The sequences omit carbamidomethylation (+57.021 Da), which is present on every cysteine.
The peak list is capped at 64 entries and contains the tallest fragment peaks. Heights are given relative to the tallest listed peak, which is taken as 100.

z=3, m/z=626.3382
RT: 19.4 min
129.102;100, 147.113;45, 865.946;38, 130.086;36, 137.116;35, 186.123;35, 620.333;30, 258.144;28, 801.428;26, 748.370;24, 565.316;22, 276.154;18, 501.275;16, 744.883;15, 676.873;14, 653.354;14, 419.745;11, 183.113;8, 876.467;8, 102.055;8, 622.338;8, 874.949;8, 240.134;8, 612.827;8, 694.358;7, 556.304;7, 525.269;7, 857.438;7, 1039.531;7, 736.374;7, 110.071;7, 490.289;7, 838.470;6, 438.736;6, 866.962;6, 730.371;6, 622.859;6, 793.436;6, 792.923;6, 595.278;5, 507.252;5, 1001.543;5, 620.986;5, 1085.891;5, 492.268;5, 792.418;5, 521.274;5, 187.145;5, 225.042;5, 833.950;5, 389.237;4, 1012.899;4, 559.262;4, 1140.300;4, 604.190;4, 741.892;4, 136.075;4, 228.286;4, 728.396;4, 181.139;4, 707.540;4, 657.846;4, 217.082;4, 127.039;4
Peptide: [Gln->pyro-Glu]-QVGKEKGKYKEETIEK
ID confidence: confident, 99%
Mods: cyclisation to pyroglutamate on the N-terminus
Formula: C83H137N21O28
Precursor mass error: -0.8 ppm
Protein: Large ribosomal subunit protein uL24 (RPL26, P61254)
Species: Homo sapiens
Precursor neutral mass: 1875.993 Da
Stretches of unproven order: Q1-V2, G3-E5, G7-K8
Peak labels: 129.102 y1-H2O; 147.113 y1; 865.946 b15++; 130.086 y1-NH3; 186.123 internal GK; 620.333 prec-H2O+++; 258.144 y2-H2O; 801.428 b14++; 748.370 y6; 565.316 b10++; 276.154 y2; 501.275 b9++; 744.883 b13++; 676.873 y11++; 653.354 b6; 419.745 b8++; 183.113 a2; 876.467 y7; 102.055 imm(E); 240.134 a3; 612.827 y10++; 694.358 b12++; 556.304 y14+++; 525.269 b5; 857.438 b15-NH3++; 1039.531 y8; 736.374 b13-NH3++; 490.289 y4; 838.470 b8; 438.736 y7++; 730.371 y6-H2O; 792.923 b14-NH3++; 507.252 b5-H2O; 1001.543 b9; 492.268 b9-H2O++; 792.418 b14-H2O++; 833.950 y14++; 389.237 y3; 136.075 imm(Y)

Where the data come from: Sample from Homo sapiens. Conditions of this sample: material: cell lysate; method: SILAC, Q Exactive; silac pair: MCF-10A vs MCF-7. Digestion of the proteins employed trypsin. The experiment used HCD for fragmentation.